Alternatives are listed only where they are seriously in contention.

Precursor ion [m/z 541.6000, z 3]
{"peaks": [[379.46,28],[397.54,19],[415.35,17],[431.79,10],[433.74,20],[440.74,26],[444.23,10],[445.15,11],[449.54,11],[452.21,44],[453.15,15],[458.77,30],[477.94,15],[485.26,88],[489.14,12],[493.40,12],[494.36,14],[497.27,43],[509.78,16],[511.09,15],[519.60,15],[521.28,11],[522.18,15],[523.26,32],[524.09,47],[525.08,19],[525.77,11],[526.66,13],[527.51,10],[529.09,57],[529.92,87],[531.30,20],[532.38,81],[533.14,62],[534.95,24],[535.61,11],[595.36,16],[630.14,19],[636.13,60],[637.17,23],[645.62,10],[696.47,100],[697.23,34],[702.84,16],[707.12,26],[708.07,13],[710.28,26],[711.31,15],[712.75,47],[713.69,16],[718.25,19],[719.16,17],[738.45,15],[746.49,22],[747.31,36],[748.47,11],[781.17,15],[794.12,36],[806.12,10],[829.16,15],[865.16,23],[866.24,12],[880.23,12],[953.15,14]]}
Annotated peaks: 521.28 is y_5, 636.13 is y_6 +D, 707.12 is y_7 +A, 794.12 is y_8 +S, 397.54 is y_8++, 865.16 is y_9 +A, 497.27 is y_10++ +Q, 630.14 is b_6, 829.16 is b_8 +QA, 415.35 is b_8++, 458.77 is b_9++ +S, 494.36 is b_10++ +A, 595.36 is b_12++ +DS, 485.26 is b_10-H2O++, 535.61 is parent-H2O+++, 637.17 is y_6 iso1, 708.07 is y_7 iso1, 866.24 is y_9 iso1
Suggested sequence: LSNESVQASADSSSIK (almost certain, 99%)
Elemental formula: C65H111N19O29 | Monoisotopic mass: 1621.7795 Da | Precursor error: -0.8 ppm | Explained intensity: 29% | Bond coverage: 7 of 15 | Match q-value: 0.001 | Source protein: phosphoglucomutase (alpha-D-glucose-1,6-bisphosphate-dependent) (KP509_39G013100, A0A8T2PY76) | Protein's organism: Ceratopteris richardii | Precursor neutral mass: 1621.778 Da

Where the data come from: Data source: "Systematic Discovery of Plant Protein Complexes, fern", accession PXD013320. The sample under study is from Ceratopteris richardii. The enzyme used for digestion was trypsin. What were the spectra measured on? Orbitrap Fusion. Fragments were measured at unit resolution, so match them within 0.5 m/z.